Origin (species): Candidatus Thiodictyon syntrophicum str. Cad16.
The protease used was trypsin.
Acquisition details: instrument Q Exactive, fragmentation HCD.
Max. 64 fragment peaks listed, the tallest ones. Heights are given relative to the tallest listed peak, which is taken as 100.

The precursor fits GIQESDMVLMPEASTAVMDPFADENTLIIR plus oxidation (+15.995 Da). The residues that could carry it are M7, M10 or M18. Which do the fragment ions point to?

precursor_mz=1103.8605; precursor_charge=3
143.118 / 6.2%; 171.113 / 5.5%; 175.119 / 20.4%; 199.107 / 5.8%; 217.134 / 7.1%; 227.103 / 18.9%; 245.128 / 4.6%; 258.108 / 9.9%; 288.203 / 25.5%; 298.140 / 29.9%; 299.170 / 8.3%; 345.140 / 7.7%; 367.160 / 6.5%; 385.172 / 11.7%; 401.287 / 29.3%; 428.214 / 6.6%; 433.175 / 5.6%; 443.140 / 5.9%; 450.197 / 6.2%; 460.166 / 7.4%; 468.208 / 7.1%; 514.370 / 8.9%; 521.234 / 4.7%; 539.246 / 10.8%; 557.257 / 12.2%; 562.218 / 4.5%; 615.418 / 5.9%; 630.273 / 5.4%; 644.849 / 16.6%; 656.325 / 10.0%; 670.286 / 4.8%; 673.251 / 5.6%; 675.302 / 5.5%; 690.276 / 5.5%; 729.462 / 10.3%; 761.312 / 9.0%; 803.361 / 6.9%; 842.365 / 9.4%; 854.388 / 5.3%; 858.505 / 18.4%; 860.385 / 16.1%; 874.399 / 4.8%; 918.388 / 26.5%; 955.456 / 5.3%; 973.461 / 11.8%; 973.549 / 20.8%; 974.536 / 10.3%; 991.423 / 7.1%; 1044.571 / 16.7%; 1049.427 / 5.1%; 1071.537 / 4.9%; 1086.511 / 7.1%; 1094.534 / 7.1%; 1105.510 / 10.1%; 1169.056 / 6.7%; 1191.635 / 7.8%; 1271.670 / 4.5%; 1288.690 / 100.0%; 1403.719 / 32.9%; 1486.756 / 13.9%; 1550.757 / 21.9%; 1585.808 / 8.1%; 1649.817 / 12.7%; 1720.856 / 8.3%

The assignment to M18 agrees with y13+ at 1550.757, y14+ at 1649.817 and y15+ at 1720.856, while the assignment to M10 does not. The ions b8+ at 860.385, y13+ at 1550.757 and y14+ at 1649.817 fit M18 and not M7. Result: site M18, GIQESDMVLMPEASTAVM[+15.9949]DPFADENTLIIR.

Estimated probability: 99%
Labelled peaks: 143.118 (a2+), 171.113 (b2+), 175.119 (y1+), 199.107 (int PE-CO), 217.134 (int PF-CO), 227.103 (int PE), 245.128 (int PF), 258.108 (int QE), 288.203 (y2+), 298.140 (int PEA), 299.170 (b3+), 345.140 (int QES), 385.172 (int PEAS), 401.287 (y3+), 428.214 (b4+), 433.175 (int SDMV), 460.166 (int QESD), 514.370 (y4+), 557.257 (int PEASTA), 615.418 (y5+), 630.273 (b6+), 644.849 (y11++), 729.462 (y6+), 761.312 (b7+), 842.365 (b8-H2O+), 858.505 (y7+), 860.385 (b8+), 955.456 (b9-H2O+), 973.461 (b9+), 1044.571 (y9+), 1094.534 (y20-H2O++), 1169.056 (y21++), 1191.635 (y10+), 1271.670 (y11-NH3+), 1288.690 (y11+), 1403.719 (y12+), 1486.756 (y13-CH4SO+), 1550.757 (y13+), 1649.817 (y14+), 1720.856 (y15+)